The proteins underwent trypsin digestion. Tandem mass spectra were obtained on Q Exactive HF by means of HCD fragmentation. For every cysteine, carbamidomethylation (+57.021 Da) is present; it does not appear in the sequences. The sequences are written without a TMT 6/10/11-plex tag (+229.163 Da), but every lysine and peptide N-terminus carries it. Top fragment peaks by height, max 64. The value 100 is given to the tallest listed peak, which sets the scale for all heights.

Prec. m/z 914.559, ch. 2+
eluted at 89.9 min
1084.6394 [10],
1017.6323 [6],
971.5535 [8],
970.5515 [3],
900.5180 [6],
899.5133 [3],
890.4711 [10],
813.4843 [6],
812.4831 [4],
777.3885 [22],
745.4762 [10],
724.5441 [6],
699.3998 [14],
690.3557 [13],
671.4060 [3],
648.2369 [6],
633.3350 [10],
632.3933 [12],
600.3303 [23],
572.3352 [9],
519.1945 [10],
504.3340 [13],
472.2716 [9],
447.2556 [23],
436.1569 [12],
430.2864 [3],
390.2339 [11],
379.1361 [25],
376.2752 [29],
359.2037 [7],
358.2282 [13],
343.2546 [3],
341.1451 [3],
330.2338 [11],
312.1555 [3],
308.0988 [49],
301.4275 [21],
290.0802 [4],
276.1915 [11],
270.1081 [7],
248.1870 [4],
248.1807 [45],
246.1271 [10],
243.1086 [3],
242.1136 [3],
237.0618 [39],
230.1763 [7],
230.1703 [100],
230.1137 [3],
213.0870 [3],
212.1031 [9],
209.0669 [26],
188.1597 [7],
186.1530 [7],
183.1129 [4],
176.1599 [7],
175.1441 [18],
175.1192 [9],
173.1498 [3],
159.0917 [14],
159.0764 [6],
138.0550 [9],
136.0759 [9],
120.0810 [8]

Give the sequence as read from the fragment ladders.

Precursor m/z = 914.559, charge = 2+, neutral mass = 1827.103 Da.

The y ladder begins at 19.018 (water plus a proton) and is read from the C-terminus:
y1 376.2752: +357.2574 = K(+229.16)
y2 504.3340: +128.0588 = Q
y3 632.3933: +128.0593 = Q
y4 745.4762: +113.0829 = L/I
From the last y ion up to MH+: 1082.63 = an unread stretch

Beginning at a proton (1.007), read the b ions from the N-terminus:
b1 358.2282: +357.2209 = Q with the terminal +229.16
b2 472.2716: +114.0434 = N
b3 600.3303: +128.0587 = Q
b4 699.3998: +99.0695 = V
b5 812.4831: +113.0833 = L/I
b6 899.5133: +87.0302 = S
b7 970.5515: +71.0382 = A

Joining the ladders at b 970.5515 and y 745.4762: 113.09 = L/I

matched_peptide = QNQVLSALLQQK; calculated_mass = 1827.098 Da. The mass differences alone cannot distinguish L from I.

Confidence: near certain, 99%
Labelled peaks: tag ion at 230.1703, a1+ at 330.2338, b1+ at 358.2282, y1+ at 376.2752, b2+ at 472.2716, y2+ at 504.3340, a3+ at 572.3352, b3+ at 600.3303, y3+ at 632.3933, a4+ at 671.4060, b4+ at 699.3998, y4+ at 745.4762, b5+ at 812.4831, b6+ at 899.5133, b7+ at 970.5515